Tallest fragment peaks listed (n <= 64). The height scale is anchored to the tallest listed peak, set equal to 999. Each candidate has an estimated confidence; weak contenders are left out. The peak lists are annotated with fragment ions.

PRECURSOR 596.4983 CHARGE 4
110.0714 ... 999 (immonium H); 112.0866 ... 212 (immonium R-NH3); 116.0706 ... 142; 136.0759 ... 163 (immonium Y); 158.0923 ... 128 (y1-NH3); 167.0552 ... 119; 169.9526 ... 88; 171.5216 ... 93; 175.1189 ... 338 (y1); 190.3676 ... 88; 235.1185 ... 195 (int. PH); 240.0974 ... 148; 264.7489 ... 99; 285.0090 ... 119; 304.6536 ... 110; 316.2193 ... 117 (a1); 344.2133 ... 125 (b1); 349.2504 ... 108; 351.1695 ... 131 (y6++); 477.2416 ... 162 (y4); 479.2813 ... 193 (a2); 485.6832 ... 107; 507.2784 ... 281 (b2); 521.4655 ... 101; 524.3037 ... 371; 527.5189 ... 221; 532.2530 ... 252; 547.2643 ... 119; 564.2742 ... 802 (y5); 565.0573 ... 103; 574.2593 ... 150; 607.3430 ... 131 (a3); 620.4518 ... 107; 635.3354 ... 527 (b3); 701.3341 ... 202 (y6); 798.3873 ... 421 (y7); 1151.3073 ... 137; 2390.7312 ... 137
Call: (+229.16)-NYQHS(+79.97)RS(+79.97)RS(+79.97)PHSSQSR
Confidence in the match: probable
PTMs: a TMT 6/10/11-plex tag on the N-terminus, phosphorylation on S5, phosphorylation on S7 and phosphorylation on S9 | Calculated mass: 2381.9620 Da | Error: +0.9 ppm | Matched intensity: 64% | Bonds covered: 8 of 15 | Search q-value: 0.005 | Protein: Msx2-interacting protein (SPEN, Q96T58) | Residues: 236-251 | Organism: Homo sapiens | Neutral mass: 2381.964 Da | Stretches of unproven order: H4-S9, S13-S15

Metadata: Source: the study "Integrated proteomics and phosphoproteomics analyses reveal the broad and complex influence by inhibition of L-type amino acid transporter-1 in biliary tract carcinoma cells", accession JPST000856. Material from Homo sapiens was analysed. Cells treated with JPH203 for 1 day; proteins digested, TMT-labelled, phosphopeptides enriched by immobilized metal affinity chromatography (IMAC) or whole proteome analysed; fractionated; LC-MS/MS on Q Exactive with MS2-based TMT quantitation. Conditions of this sample: strain: KKU-100; material: biliary tract cancer cells; extract: whole proteome. The digestion used trypsin. Tandem mass spectra were obtained on Q Exactive.